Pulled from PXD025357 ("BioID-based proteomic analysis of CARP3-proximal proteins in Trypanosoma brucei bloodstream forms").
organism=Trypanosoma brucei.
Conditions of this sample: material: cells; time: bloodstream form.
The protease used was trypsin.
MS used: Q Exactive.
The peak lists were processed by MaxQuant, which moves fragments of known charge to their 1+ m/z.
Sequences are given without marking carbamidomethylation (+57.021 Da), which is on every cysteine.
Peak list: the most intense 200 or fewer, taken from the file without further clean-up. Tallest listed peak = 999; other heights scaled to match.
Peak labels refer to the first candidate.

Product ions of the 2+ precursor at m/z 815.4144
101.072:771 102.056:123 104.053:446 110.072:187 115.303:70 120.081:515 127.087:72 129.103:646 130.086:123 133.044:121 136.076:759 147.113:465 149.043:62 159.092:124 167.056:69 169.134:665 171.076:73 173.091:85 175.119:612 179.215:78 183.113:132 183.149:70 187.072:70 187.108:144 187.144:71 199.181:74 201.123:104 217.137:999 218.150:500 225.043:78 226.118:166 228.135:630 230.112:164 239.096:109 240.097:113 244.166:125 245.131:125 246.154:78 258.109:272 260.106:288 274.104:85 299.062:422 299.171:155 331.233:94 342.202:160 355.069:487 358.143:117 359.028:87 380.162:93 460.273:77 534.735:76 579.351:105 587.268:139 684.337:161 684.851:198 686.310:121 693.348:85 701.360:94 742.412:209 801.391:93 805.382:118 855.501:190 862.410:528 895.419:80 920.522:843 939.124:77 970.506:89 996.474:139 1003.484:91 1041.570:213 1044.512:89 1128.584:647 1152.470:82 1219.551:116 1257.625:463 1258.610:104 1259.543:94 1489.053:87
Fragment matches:
y1 +K	147.113
y2 +A	218.150
y3 +I	331.233
y5 +TF	579.351
y6 +Y	742.412
y7 +I	855.501
y8 +D	970.506
y9 +A	1041.570
y10 +S	1128.584
y11 +E	1257.625
y12^2+ +Q	693.348
b2 +IM	245.131
y1-H2O	129.103
y1-NH3	130.086
y2-NH3	201.123
y12-H2O^2+	684.337
a2	217.137
internal SAD	274.104
immonium Q	101.072
immonium E	102.056
immonium M	104.053
immonium F	120.081
immonium Y	136.076
Candidates, best first:
- IMQESADIYTFIAK, probability 99%
PTMs: none | Calculated monoisotopic mass: 1628.8120 Da | Error: +1.4 ppm | Matched intensity: 45% | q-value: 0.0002 | Protein match: Prolyl endopeptidase (Tb10.6k15.2520, Q38AG2) | Species: Trypanosoma brucei